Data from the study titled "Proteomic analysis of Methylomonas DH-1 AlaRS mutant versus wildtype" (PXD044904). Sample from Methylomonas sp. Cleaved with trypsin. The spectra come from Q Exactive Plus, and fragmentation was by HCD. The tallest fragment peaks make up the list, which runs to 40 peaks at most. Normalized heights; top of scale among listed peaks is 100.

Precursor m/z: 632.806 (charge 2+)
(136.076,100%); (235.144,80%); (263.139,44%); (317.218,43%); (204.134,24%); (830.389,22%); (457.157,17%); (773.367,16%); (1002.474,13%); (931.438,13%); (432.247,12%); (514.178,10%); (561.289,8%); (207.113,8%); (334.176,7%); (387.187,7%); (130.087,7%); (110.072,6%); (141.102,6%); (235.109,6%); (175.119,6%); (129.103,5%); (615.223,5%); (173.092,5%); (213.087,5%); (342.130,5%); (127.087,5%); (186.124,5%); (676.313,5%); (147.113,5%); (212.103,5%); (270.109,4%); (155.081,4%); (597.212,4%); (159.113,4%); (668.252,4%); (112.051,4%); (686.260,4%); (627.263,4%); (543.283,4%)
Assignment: VYATGPDEDIK(cam), 25% or VYATGPDED(cam)IK, 10% or VYATGPDED(cam)LK, 10%
Assignments (top candidate):
y1 204.134
y2 317.218
y3 432.247
y4 561.289
y5 676.313
y6 773.367
y6(2+) 387.187
y7 830.389
y8 931.438
y9 1002.474
b2 263.139
b3 334.176
y1-H2O 186.124
a2 235.144
GP-CO internal 127.087
GP internal 155.081
AT internal 173.092
YA-CO internal 207.113
PD internal 213.087
YA internal 235.109
GPD internal 270.109
PDE internal 342.130
PDED internal 457.157
immonium Y 136.076